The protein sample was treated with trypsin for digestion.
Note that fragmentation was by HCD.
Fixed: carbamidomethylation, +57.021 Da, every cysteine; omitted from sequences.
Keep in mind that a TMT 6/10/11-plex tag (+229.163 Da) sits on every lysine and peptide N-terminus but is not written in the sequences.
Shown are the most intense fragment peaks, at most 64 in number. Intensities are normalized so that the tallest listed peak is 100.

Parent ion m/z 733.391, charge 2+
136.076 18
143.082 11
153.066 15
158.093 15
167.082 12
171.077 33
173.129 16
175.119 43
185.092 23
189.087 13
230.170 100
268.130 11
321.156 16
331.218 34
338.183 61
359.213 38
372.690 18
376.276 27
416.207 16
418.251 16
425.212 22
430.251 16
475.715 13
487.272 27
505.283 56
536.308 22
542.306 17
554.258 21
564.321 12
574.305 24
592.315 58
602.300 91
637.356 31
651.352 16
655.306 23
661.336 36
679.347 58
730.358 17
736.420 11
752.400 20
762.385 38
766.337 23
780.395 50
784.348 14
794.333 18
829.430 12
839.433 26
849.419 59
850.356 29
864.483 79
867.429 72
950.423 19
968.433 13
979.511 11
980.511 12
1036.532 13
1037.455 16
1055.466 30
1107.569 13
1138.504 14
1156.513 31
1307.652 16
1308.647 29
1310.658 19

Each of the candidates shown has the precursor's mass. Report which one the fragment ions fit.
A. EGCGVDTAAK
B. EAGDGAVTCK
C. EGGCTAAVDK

Best fit: B
The number of matched b and y ions is 3 for A, 14 for B and 3 for C.

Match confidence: 99%
Annotation: intact tag = 230.17; a1 = 331.22; b1 = 359.21; y1 = 376.28; b2 = 430.25; b3 = 487.27; y2 = 536.31; a4 = 574.31; b4 = 602.30; y3 = 637.36; b6 = 730.36; y4 = 736.42; b7 = 829.43; y6 = 864.48; y7 = 979.51; y7 isotope = 980.51; y8 = 1036.53; y9 = 1107.57